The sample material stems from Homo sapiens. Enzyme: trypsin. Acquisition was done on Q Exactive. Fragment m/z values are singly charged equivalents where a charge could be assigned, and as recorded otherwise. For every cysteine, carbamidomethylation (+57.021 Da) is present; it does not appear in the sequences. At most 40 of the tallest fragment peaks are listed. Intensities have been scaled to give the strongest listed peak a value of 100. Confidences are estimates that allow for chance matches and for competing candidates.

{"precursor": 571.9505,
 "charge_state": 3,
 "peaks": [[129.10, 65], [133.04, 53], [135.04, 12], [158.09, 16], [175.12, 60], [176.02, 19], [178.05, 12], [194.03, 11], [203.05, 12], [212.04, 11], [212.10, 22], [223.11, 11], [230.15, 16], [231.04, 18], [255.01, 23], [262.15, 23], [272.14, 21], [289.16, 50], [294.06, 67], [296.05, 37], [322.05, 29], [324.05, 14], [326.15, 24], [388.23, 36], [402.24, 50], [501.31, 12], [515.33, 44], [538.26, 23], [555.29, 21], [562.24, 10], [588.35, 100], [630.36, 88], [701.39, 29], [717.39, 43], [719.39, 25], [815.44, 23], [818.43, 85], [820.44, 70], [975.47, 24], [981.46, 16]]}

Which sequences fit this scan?
KTPNNPSCNADLINR
Est. probability: 99%
Competing matches: none

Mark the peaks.
175.12	y1
289.16	y2
402.24	y3
515.33	y4
630.36	y5
701.39	y6
815.44	y7
975.47	y8
230.15	b2
555.29	b5
158.09	y1-17
272.14	y2-17
538.26	b5-17
326.15	internal PNN
133.04	immonium C(cam)

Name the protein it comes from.
Voltage-dependent calcium channel subunit alpha-2/delta-1 (CACNA2D1, P54289), residues 690 to 704.

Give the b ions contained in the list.
b2 and b5.